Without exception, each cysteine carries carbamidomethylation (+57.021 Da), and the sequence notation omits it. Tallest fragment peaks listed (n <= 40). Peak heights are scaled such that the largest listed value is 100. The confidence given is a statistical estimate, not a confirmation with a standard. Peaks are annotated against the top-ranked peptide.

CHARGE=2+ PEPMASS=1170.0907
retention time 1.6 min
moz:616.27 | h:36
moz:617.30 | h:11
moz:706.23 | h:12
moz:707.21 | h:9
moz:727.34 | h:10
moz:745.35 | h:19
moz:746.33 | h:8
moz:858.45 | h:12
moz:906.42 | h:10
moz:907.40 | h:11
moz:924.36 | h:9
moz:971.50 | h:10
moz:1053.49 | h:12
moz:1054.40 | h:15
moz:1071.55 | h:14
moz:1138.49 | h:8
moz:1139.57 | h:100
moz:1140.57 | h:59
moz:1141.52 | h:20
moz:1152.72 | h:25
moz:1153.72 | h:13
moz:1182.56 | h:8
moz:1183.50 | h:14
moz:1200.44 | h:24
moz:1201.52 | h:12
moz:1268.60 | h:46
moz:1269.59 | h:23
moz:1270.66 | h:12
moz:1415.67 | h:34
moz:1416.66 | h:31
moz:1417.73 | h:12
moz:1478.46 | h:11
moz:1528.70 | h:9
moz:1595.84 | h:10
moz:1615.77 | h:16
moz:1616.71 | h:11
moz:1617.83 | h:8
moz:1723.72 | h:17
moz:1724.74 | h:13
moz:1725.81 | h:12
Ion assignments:
616.27	y6+
745.35	y7+
858.45	y8+
971.50	y9+
1139.57	y11+
1268.60	y12+
1415.67	y13+
1528.70	y14+
1615.77	y15+
924.36	b8+
1071.55	b9+
1200.44	b10+
1723.72	b15+
727.34	y7-H2O+
706.23	b6-H2O+
906.42	b8-H2O+
907.40	b8-NH3+
1053.49	b9-H2O+
1054.40	b9-NH3+
1182.56	b10-H2O+
1183.50	b10-NH3+
617.30	y6+ 13C
746.33	y7+ 13C
1140.57	y11+ 13C
1201.52	b10+ 13C
1269.59	y12+ 13C
1416.66	y13+ 13C
1616.71	y15+ 13C
1724.74	b15+ 13C
Putative IDs: {"EAVFNYSLFEPALLEPEGVSK": 0.90}
Formula: C109H163N23O34
Calculated mass: 2338.1733 Da
Precursor mass error: -2.7 ppm
Share of listed intensity explained: 81%
Cleavages seen: 9 of 20
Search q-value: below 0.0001
Observed mass: 2338.167 Da
Order taken from the database: E1-Y6, P11-A12, P16-K21

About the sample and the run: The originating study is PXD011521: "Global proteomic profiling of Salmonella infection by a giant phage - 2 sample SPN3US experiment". The proteins were cleaved with trypsin. Measurements were performed with LTQ Orbitrap Velos as the instrument. Fragments were measured at unit resolution, so match them within 0.5 m/z.